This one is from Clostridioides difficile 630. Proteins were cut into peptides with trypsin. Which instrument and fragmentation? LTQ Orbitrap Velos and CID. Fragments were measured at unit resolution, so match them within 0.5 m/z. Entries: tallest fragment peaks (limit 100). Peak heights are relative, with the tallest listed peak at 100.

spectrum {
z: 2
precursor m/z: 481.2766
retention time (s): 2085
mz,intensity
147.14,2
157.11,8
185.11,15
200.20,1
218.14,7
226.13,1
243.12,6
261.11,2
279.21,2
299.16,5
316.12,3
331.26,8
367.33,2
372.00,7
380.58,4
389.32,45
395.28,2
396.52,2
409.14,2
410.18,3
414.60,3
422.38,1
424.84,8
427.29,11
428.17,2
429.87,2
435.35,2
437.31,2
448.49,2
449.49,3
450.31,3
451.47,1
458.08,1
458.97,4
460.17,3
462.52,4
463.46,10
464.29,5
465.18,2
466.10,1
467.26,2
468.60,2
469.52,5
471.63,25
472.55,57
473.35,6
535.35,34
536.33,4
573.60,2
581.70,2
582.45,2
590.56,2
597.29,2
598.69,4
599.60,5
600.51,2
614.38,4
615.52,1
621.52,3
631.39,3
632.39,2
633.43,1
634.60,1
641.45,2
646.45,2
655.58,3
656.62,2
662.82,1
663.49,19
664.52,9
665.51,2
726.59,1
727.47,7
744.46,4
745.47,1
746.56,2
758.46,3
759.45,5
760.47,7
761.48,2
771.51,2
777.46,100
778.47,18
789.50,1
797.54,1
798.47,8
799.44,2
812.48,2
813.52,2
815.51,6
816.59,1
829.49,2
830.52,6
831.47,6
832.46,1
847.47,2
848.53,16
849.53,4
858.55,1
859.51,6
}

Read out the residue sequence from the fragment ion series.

The 2+ precursor ion, m/z 481.2766, has neutral mass 960.539 Da.

y series, C-terminal end first, starting from the mass of water plus a proton (19.018):
y1 147.14: +128.12 = K/Q
y2 218.14: +71.00 = A
y3 331.26: +113.12 = L/I
y5 535.35: +204.09 = a mass that would fit F + G, or G + M(+15.99)
y6 663.49: +128.14 = K/Q
y7 777.46: +113.97 = N
y8 848.53: +71.07 = A
From the last y ion to the intact peptide (MH+): 113.02 = L/I

Here is the b series, read from the N-terminus and starting from a proton (1.007):
b2 185.11: +184.10 = a mass that would fit A + L/I, or P + S
b3 299.16: +114.05 = N
b4 427.29: +128.13 = K/Q
b6 631.39: +204.10 = a mass that would fit F + G, or G + M(+15.99)
b7 744.46: +113.07 = L/I
b8 815.51: +71.05 = A
Remainder from the last b ion to MH+ minus water: 128.03 = K/Q

Combined: LAN(K/Q)(204.10 Da)LA(K/Q). These steps give only the mass of each gap. L = Leu or Ile.

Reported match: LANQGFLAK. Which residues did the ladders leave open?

204.10: GF, 204.090 by calculation
Its calculated mass is 960.539 Da, and the precursor gives 960.539.

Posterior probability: 99%
Peak identities: y_1 at 147.14 | a_2 at 157.11 | b_2 at 185.11 | y_2 at 218.14 | b_3 at 299.16 | y_3 at 331.26 | y_7++ at 389.32 | b_4-NH3 at 410.18 | b_4 at 427.29 | b_4 13C at 428.17 | b_5-NH3 at 467.26 | precursor-H2O++ at 472.55 | y_5 at 535.35 | y_5 13C at 536.33 | b_6-NH3 at 614.38 | b_6-NH3 13C at 615.52 | b_6 at 631.39 | y_6 at 663.49 | y_6 13C at 664.52 | b_7-NH3 at 727.47 | b_7 at 744.46 | b_7 13C at 745.47 | y_7-H2O at 759.45 | y_7-NH3 at 760.47 | y_7-NH3 13C at 761.48 | y_7 at 777.46 | y_7 13C at 778.47 | b_8-NH3 at 798.47 | b_8-NH3 13C at 799.44 | b_8 at 815.51 | b_8 13C at 816.59 | y_8-H2O at 830.52 | y_8-NH3 at 831.47 | y_8-NH3 13C at 832.46 | y_8 at 848.53 | y_8 13C at 849.53